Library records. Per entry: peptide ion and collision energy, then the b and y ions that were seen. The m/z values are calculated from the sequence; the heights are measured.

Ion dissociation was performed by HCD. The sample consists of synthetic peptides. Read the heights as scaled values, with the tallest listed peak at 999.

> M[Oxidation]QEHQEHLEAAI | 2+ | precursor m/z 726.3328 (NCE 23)
132.102	11	y1
203.139	16	y2
274.176	12	y3
276.101	14	b2
403.219	28	y4
405.144	14	b3
468.685	40	b7(2+)
516.303	16	y5
525.227	73	b8(2+)
542.203	13	b4
589.748	347	b9(2+)
625.267	666	b10(2+)
653.362	18	y6
660.786	999	b11(2+)
782.404	7	y7
799.304	23	b6
910.463	7	y8
936.363	39	b7
1047.522	28	y9
1049.447	50	b8
1176.564	16	y10
1178.490	18	b9
1249.527	7	b10
1320.564	5	b11

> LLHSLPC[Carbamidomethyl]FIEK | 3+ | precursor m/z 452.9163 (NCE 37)
147.113	800	y1
226.137	23	b4(2+)
227.175	70	b2
276.155	999	y2
282.679	16	b5(2+)
331.205	57	b6(2+)
364.234	912	b3
389.239	674	y3
397.199	277	y6(2+)
451.266	932	b4
564.350	605	b5
565.787	20	y9(2+)
622.329	18	y10(2+)
661.403	53	b6
696.339	512	y5
793.391	297	y6
821.434	60	b7
968.502	17	b8
993.507	34	y8

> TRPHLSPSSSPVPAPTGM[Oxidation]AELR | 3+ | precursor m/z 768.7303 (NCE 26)
438.738	59	b8(2+)
445.724	581	y8(2+)
481.242	39	y9(2+)
525.770	130	b10(2+)
529.769	852	y10(2+)
574.296	188	b11(2+)
623.831	717	b12(2+)
672.357	85	b13(2+)
692.384	75	b6
707.875	178	b14(2+)
876.469	45	b8
890.440	364	y8
1050.533	151	b10
1058.530	999	y10
1246.654	622	b12
1254.651	56	y12

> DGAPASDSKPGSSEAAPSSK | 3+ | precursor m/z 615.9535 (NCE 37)
147.113	142	y1
161.092	31	y3(2+)
173.056	642	b2
234.145	213	y2
244.093	165	b3
321.177	75	y3
418.230	727	y4
489.267	152	y5
509.246	186	y11(2+)
560.304	126	y6
573.293	93	y12(2+)
616.810	162	y13(2+)
689.346	74	y7
717.839	371	y15(2+)
753.358	304	y16(2+)
776.378	64	y8
801.884	175	y17(2+)
920.432	105	y10
1017.485	999	y11
1145.580	60	y12

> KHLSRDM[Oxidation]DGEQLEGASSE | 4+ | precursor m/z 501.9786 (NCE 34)
127.087	8	b3(3+)
148.060	999	y1
235.092	334	y2
266.161	85	b2
322.124	75	y3
333.827	8	b8(3+)
352.835	15	b9(3+)
379.245	37	b3
395.849	45	b10(3+)
438.535	69	b11(3+)
442.724	14	b7(2+)
450.183	35	y5
500.237	74	b8(2+)
519.244	16	b13(3+)
528.748	148	b9(2+)
538.251	45	b14(3+)
593.269	514	b10(2+)
657.299	697	b11(2+)
713.841	220	b12(2+)
737.405	13	b6
778.362	66	b13(2+)
806.873	107	b14(2+)
842.391	29	b15(2+)
999.468	14	b8
1185.532	16	b10

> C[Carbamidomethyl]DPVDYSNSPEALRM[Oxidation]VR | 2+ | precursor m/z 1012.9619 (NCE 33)
175.119	107	y1
274.187	15	y2
276.065	60	b2
373.118	36	b3
472.186	11	b4
587.213	40	b5
719.859	456	y12(2+)
750.276	15	b6
761.445	16	y6
777.372	15	y13(2+)
837.308	13	b7
875.433	999	y15(2+)
1038.383	15	b9

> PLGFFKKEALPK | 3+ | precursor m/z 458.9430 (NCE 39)
147.113	291	y1
211.144	169	b2
244.166	999	y2
268.166	155	b3
357.250	58	y3
407.263	10	y7(2+)
415.234	37	b4
428.287	54	y4
480.797	22	y8(2+)
509.790	10	b9(2+)
554.332	25	y9(2+)
557.329	88	y5
582.842	46	y10(2+)
639.384	23	y11(2+)
685.424	142	y6
690.397	16	b6
813.519	66	y7
947.535	10	b8
960.588	43	y8
1018.572	29	b9

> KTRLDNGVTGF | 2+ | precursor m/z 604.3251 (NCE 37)
166.086	999	y1
223.108	578	y2
324.155	134	y3
386.251	55	b3
393.217	103	b7(2+)
442.751	82	b8(2+)
521.786	38	b10(2+)
540.278	23	y10(2+)
614.362	212	b5
728.405	85	b6
785.426	477	b7
884.495	344	b8
985.543	75	b9
1042.564	104	b10
1079.548	34	y10

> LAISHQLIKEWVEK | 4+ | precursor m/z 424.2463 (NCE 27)
147.113	173	y1
185.128	234	b2
276.155	70	y2
375.224	62	y3
409.724	75	y6(2+)
437.247	118	y10(3+)
466.258	341	y11(3+)
503.952	430	y12(3+)
522.303	33	b5
522.808	41	y8(2+)
527.631	385	y13(3+)
561.303	98	y4
586.837	181	y9(2+)
650.362	58	b6
655.367	216	y10(2+)
690.346	131	y5
698.883	999	y11(2+)
755.425	33	y12(2+)
763.446	51	b7
818.441	122	y6
931.525	49	y7
1044.609	69	y8
1172.667	57	y9

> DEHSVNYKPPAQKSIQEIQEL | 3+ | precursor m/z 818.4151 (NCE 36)
132.102	588	y1
245.077	62	b2
261.145	87	y2
382.136	999	b3
389.203	178	y3
469.168	851	b4
487.222	48	b8(2+)
502.287	37	y4
535.749	145	b9(2+)
568.236	365	b5
584.275	36	b10(2+)
619.794	57	b11(2+)
682.279	605	b6
683.823	166	b12(2+)
747.870	50	b13(2+)
791.386	111	b14(2+)
845.342	594	b7
847.928	67	b15(2+)
911.958	57	b16(2+)
973.437	239	b8
976.479	128	b17(2+)
1366.639	54	b12

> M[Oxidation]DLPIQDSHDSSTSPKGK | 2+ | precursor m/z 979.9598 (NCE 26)
263.070	351	b2
376.154	495	b3
429.282	173	y4
516.314	101	y5
617.362	76	y6
687.318	120	y13(2+)
791.426	173	y8
792.387	999	y15(2+)
848.929	673	y16(2+)
906.442	95	y17(2+)
906.453	95	y9
1130.544	212	y11
1168.494	85	b10
1245.571	170	y12
1373.629	209	y13
1530.638	85	b14
1583.766	535	y15

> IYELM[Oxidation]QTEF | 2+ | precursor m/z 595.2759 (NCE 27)
166.086	999	y1
277.155	222	b2
396.177	73	y3
406.197	185	b3
519.281	97	b4
524.235	62	y4
666.317	107	b5
794.375	102	b6
895.423	168	b7
913.397	104	y7

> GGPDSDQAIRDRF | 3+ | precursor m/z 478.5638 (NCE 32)
115.050	43	b2
166.086	10	y1
212.103	11	b3
297.161	3	y4(2+)
322.187	56	y2
327.130	7	b4
353.703	6	y5(2+)
389.222	14	y6(2+)
414.162	2	b5
437.214	23	y3
453.251	249	y7(2+)
510.765	73	y8(2+)
554.281	573	y9(2+)
611.794	999	y10(2+)
660.321	180	y11(2+)
688.831	3	y12(2+)
706.399	2	y5